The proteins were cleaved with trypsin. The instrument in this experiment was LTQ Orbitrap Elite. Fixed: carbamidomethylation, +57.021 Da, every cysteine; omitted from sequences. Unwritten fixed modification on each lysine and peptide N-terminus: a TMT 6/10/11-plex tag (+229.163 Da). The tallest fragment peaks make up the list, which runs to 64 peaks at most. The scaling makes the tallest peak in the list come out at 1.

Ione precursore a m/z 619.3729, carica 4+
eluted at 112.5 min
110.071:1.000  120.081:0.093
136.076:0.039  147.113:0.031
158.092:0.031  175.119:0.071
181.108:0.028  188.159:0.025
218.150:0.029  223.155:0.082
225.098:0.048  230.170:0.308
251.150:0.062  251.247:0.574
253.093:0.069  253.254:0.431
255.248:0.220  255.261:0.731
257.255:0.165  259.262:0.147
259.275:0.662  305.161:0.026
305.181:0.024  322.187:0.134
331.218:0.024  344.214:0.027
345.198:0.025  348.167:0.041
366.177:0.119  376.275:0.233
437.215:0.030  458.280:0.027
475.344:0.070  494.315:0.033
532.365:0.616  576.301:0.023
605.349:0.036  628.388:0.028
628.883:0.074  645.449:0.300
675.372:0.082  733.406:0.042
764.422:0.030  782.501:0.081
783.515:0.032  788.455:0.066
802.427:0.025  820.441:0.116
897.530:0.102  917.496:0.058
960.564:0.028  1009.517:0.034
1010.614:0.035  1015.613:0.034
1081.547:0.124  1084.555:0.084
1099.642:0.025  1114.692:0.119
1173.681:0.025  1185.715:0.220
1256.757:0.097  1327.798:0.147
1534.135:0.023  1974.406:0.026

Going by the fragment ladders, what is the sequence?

The neutral mass calculated from the precursor m/z 619.3729 and charge 4+ is 2473.462 Da.

The y ladder begins at 19.018 (water plus a proton) and is read from the C-terminus:
y1 376.275: +357.257 = K(+229.16)
y2 475.344: +99.069 = V
y3 532.365: +57.021 = G
y4 645.449: +113.084 = L/I
y5 782.501: +137.052 = H
y6 897.530: +115.029 = D
y7 1010.614: +113.084 = L/I
The last y ion falls 1463.86 short of MH+, which corresponds to residues left unassigned

b fragments, read from the N-terminus, starting with one proton (1.007):
b? 1015.613: +1014.606 = residues left unassigned
b? 1114.692: +99.079 = V
b? 1185.715: +71.023 = A
b? 1256.757: +71.042 = A
b? 1327.798: +71.041 = A

b 1327.798 plus y 1010.614 differs from the neutral mass plus two protons by 137.07 = H

Combined: {1014.606}VAAAHLDHLGVK. These steps give only the mass of each gap. L is written for L/I.

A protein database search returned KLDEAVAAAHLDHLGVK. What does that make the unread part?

[+229.1629]-K[+229.1629]LDEA weighs 1014.612, for the gap of 1014.606.
Calculated mass 2473.463 Da; observed 2473.462 Da.

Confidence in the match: very strong
Annotated peaks:
H immonium	110.071
y3	532.365
tag ion	230.170
y4	645.449
y1	376.275
b7	1185.715
b9	1327.798
int(AHL)	322.187
b6	1114.692
int(HLD)	366.177
y6	897.530
b8	1256.757
y5	782.501
b8++	628.883
y2	475.344
y7	1010.614
b5	1015.613
int(AHLD)	437.215